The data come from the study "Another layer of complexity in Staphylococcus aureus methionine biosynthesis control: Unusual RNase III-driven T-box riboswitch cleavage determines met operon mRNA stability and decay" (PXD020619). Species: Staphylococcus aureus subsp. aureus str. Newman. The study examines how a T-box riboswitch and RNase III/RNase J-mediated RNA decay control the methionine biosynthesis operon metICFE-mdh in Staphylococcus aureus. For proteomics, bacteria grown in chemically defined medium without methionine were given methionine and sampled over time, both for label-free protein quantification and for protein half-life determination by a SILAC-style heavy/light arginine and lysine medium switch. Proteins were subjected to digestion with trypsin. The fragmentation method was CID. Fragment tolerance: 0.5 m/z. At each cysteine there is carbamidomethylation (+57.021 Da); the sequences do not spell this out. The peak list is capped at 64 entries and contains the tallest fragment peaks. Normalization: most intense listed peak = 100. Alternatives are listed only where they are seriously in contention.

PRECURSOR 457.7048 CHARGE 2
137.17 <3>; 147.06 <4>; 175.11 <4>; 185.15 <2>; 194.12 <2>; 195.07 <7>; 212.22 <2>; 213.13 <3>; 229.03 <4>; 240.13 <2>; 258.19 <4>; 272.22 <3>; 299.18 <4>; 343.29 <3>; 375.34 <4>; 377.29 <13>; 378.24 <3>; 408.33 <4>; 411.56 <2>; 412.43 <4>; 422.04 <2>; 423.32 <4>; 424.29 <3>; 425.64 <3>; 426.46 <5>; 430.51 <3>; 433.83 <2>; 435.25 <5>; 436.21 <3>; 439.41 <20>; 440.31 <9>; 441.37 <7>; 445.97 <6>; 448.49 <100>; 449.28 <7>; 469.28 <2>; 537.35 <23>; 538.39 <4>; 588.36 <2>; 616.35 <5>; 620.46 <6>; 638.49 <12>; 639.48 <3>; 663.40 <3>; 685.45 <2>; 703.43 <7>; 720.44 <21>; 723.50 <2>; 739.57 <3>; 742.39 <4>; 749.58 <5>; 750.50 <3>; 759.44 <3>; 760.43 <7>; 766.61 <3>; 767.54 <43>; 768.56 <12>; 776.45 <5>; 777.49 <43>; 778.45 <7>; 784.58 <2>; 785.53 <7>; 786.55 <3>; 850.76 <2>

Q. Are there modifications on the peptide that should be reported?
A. Yes - a heavy SILAC label on K9.

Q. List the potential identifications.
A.
1. HGGGCFSGK(+8) (confidence 0.99)

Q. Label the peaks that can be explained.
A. 212.22 (y2) | 448.49 (precursor-H2O++) | 469.28 (b5) | 616.35 (b6) | 663.40 (y6) | 685.45 (b7-H2O) | 720.44 (y7) | 742.39 (b8-H2O) | 759.44 (y8-H2O) | 777.49 (y8) | 778.45 (y8 isotope)

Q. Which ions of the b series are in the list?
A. b5 and b6.